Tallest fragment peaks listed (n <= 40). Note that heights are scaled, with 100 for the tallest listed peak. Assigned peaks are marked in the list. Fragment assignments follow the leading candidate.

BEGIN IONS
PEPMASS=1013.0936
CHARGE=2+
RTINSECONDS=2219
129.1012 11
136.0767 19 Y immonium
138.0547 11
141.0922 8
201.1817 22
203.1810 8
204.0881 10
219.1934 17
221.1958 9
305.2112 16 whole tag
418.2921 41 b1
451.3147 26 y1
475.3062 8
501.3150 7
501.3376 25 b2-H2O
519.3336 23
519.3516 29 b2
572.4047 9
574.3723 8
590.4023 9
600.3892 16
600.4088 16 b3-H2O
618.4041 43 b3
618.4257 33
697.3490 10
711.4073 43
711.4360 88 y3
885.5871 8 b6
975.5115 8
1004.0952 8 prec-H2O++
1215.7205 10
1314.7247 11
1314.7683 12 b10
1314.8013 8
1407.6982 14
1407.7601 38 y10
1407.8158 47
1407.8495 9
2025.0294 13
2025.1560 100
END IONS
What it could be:
#1 [iTRAQ8plex]-LTVPGLSENVPYK[iTRAQ8plex]	0.99
Elemental formula: C79[13C]14H153N21[15N]2O26
Calculated monoisotopic mass: 2024.1768 Da
Error: -2.0 ppm
Matched intensity: 43%
Backbone bonds with an ion: 6 of 12
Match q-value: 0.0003
Species: Felis catus
Observed mass: 2024.173 Da
Residues whose order the peaks leave open: P4-L6, S7-V10, P11-Y12

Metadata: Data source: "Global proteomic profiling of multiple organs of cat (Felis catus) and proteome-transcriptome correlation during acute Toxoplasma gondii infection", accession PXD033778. The sample was taken from Felis catus. Recorded for this sample: time: 7 days post-infection. Protein digestion was performed with trypsin. The data come from TripleTOF 5600.